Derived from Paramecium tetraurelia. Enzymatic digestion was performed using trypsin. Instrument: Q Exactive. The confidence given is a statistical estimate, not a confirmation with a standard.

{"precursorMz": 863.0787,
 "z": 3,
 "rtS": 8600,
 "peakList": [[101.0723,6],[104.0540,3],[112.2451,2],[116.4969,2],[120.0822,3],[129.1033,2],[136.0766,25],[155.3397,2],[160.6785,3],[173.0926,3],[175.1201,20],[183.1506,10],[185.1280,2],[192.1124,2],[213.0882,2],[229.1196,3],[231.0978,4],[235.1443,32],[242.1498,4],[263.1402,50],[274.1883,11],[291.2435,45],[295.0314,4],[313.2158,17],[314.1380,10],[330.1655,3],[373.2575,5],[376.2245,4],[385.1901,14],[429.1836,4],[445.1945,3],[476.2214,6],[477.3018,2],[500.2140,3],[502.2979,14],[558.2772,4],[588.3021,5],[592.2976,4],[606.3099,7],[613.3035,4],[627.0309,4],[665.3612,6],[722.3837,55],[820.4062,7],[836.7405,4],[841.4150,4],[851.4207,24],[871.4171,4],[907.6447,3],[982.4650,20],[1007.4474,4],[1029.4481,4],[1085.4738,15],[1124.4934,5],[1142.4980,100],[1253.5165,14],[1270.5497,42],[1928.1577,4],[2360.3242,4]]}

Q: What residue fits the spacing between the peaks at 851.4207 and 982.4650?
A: The step is 131.0443; methionine (M) has residue mass 131.0405 and matches it.

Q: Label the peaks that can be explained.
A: {"y1": 175.1201, "y2": 274.1883, "y3": 373.2575, "y4": 502.2979, "y5": 665.3612, "y6": 722.3837, "y7": 851.4207, "y8": 982.4650, "y9": 1085.4738, "y10": 1142.4980, "y11": 1270.5497, "b2": 263.1402, "b3": 376.2245, "b5": 606.3099, "b7": 820.4062, "y10-H2O": 1124.4934, "y11-NH3": 1253.5165, "b5-H2O": 588.3021, "a2": 235.1443, "int AL": 185.1280, "int DP": 213.0882, "int EV": 229.1196, "int TE": 231.0978, "int LQ": 242.1498, "int TEV": 330.1655, "int PICA": 385.1901, "int TEVD": 445.1945, "imm Q": 101.0723, "imm M": 104.0540, "imm Y": 136.0766}

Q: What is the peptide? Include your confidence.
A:
1. VYITEVDPICALQGCMEGYEVVR: 99%